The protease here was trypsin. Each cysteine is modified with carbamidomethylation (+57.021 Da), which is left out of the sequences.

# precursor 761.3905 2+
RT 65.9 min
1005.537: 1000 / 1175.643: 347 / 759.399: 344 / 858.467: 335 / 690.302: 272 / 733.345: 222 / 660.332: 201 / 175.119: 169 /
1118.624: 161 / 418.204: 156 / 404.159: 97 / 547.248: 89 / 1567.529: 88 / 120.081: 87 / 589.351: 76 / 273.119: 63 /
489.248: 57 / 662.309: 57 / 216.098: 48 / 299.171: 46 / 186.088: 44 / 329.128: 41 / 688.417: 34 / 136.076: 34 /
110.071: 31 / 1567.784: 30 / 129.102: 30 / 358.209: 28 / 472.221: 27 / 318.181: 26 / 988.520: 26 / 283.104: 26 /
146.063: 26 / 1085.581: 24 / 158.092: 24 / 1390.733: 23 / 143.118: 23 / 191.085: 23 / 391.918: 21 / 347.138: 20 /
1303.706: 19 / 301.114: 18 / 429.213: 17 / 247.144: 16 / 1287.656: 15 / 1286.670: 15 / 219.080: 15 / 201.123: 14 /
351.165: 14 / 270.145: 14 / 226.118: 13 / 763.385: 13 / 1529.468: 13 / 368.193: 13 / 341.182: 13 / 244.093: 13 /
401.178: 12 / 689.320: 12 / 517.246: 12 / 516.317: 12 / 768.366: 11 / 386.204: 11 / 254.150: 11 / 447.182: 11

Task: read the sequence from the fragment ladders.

Precursor: m/z 761.3905; charge: 2+; neutral mass: 1520.766 Da.

Here is the y series, read from the C-terminus and starting from water plus a proton (19.018):
y1 175.119: +156.101 = R
y? 418.204: +243.085 = a mass that would fit D + Q, or E + N, or G + W
y? 547.248: +129.044 = E
y? 660.332: +113.084 = L/I
y? 759.399: +99.067 = V
y? 858.467: +99.068 = V
y? 1005.537: +147.070 = F
y? 1118.624: +113.087 = L/I
y? 1175.643: +57.019 = G
y? 1303.706: +128.063 = Q
y? 1390.733: +87.027 = S
Subtract the last y ion from the whole peptide (MH+): 131.04 = M

We read the b series from the N-terminus, starting from a proton (1.007):
b2 219.080: +218.073 = a mass that would fit A + M(+15.99), or M + S
b3 347.138: +128.058 = Q
b4 404.159: +57.021 = G
b5 517.246: +113.087 = L/I
b7 763.385: +246.139 = a mass that would fit F + V

What the steps support is MSQGLFVVLE[gap 243.085]R; they leave the rest open. L = Leu or Ile.

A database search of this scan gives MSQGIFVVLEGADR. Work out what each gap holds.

243.085: GAD, 243.086 by calculation
Peptide mass: 1520.766 Da (calculated).

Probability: 99%
Labelled peaks:
mz,ion
120.081,imm(F)
158.092,y1-NH3
175.119,y1
186.088,internal-QG
191.085,a2
216.098,internal-SQ
219.080,b2
244.093,internal-GAD
247.144,internal-FV
273.119,y2-NH3
299.171,internal-QGI
318.181,internal-GIF
329.128,b3-H2O
347.138,b3
386.204,internal-SQGI
401.178,y4-NH3
404.159,b4
418.204,y4
489.248,a5
517.246,b5
547.248,y5
660.332,y6
759.399,y7
763.385,b7
858.467,y8
1005.537,y9
1118.624,y10
1175.643,y11
1286.670,y12-NH3
1303.706,y12
1390.733,y13